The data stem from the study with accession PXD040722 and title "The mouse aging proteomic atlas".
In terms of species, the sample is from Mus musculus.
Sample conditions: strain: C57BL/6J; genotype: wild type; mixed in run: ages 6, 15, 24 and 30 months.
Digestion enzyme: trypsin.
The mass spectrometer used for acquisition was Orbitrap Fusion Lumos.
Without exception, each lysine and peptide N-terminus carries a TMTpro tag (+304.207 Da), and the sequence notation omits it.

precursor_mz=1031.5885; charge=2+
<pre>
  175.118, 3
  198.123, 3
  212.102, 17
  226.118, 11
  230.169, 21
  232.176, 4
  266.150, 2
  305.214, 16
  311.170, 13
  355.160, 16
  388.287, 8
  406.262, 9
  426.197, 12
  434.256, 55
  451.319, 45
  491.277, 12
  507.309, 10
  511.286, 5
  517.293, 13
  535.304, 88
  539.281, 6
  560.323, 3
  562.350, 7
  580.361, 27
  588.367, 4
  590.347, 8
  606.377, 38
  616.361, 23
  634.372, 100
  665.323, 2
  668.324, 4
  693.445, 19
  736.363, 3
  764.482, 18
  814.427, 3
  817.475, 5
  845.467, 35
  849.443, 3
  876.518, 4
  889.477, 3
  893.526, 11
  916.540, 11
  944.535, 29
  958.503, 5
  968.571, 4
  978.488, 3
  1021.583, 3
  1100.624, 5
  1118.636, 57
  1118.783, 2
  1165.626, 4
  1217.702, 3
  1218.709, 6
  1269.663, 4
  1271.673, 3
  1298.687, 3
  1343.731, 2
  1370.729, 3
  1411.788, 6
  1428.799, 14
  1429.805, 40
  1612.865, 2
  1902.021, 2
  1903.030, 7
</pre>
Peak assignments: 198.12 internal PQ-28, 212.10 internal PN, 226.12 internal PQ, 305.21 tag ion, 311.17 internal VPN, 355.16 internal PQE, 406.26 a1, 426.20 internal PQEA, 434.26 b1, 451.32 y1, 507.31 a2, 517.29 b2-18, 535.30 b2, 539.28 internal PQEAL, 562.35 y2-18, 580.36 y2, 606.38 a3, 616.36 b3-18, 634.37 b3, 665.32 internal PNVPQE, 668.32 internal PQEALE, 693.45 y3, 764.48 y4, 817.48 a5, 845.47 b5, 893.53 y5, 916.54 a6, 944.54 b6, 1021.58 y6, 1100.62 y7-18, 1118.64 y7, 1217.70 y8, 1298.69 b9, 1428.80 y10
Peptide candidates:
1) ETVPNVPQEALEK - 99%
Calculated monoisotopic mass: 2061.1603 Da; Mass error: +1.0 ppm; Explained intensity: 80%; Bond coverage: 11 of 12; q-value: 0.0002; Organism: Mus musculus; Precursor neutral mass: 2061.162 Da; Residues the ladder does not order: P4-N5